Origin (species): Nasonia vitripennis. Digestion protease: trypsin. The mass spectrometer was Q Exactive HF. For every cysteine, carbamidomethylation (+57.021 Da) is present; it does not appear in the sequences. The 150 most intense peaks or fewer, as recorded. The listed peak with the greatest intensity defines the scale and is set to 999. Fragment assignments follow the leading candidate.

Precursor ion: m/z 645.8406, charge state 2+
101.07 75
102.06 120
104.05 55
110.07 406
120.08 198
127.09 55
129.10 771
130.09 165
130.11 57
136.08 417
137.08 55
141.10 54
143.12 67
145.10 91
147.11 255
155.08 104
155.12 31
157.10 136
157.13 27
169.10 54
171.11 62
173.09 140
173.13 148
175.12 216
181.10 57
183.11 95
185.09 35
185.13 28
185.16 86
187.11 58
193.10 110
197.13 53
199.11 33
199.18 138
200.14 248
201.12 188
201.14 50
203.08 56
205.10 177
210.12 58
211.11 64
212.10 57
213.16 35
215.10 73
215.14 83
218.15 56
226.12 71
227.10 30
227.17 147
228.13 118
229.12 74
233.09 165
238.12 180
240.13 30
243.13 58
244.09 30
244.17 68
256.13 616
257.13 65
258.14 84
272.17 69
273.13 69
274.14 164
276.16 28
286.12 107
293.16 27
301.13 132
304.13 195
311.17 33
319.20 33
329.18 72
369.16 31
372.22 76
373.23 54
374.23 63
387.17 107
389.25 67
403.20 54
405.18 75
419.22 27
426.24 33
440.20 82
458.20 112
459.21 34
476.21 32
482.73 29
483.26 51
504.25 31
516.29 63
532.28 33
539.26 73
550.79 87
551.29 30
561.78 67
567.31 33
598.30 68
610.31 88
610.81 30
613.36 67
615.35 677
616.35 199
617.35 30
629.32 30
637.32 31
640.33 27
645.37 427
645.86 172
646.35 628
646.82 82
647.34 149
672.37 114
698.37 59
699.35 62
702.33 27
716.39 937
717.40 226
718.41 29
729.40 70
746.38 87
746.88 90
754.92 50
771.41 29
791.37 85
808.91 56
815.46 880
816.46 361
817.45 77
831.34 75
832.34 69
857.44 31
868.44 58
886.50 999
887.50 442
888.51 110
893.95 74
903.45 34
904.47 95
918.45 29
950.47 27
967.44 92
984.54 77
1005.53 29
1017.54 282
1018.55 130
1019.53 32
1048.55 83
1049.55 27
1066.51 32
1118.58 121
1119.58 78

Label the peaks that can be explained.
175.12 is y1 +R; 389.25 is y3 +LT; 615.35 is y5 +PE; 716.39 is y6 +T; 815.46 is y7 +V; 886.50 is y8 +A; 1017.54 is y9 +M; 1118.58 is y10 +T; 173.09 is b2 +AT; 274.14 is b3 +T; 405.18 is b4 +M; 476.21 is b5 +A; 372.22 is y3-NH3; 550.79 is y10-H2O++; 155.08 is b2-H2O; 256.13 is b3-H2O; 387.17 is b4-H2O; 458.20 is b5-H2O; 145.10 is a2; 143.12 is int AV-CO; 171.11 is int AV; 173.13 is int VT-CO; 181.10 is int TP-H2O; 183.11 is int VT-H2O; 197.13 is int LT-H2O; 199.11 is int TP; 201.12 is int VT; 203.08 is int MA; 205.10 is int TM-CO; 215.14 is int LT; 227.10 is int PE; 233.09 is int TM; 243.13 is int EL; 304.13 is int TMA; 403.20 is int TMAV; 102.06 is imm E; 104.05 is imm M; 257.13 is b3-H2O isotope; 551.29 is y10-H2O++ isotope; 616.35 is y5 isotope; 617.35 is y5 2nd isotope; 717.40 is y6 isotope; 718.41 is y6 2nd isotope; 816.46 is y7 isotope; 887.50 is y8 isotope; 888.51 is y8 2nd isotope; 1018.55 is y9 isotope; 1119.58 is y10 isotope

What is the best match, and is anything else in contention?
1. ATTMAVTPELTR (prob. 99%)

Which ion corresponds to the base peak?
It is y8 at m/z 886.50: the last 8 residues (AVTPELTR), charge 1+.

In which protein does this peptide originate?
LIM and SH3 domain protein Lasp (A0A7M7LJ95), residues 62 to 73.

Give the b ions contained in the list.
b2, b3, b4 and b5.

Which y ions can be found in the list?
y1, y3, y5, y6, y7, y8, y9 and y10.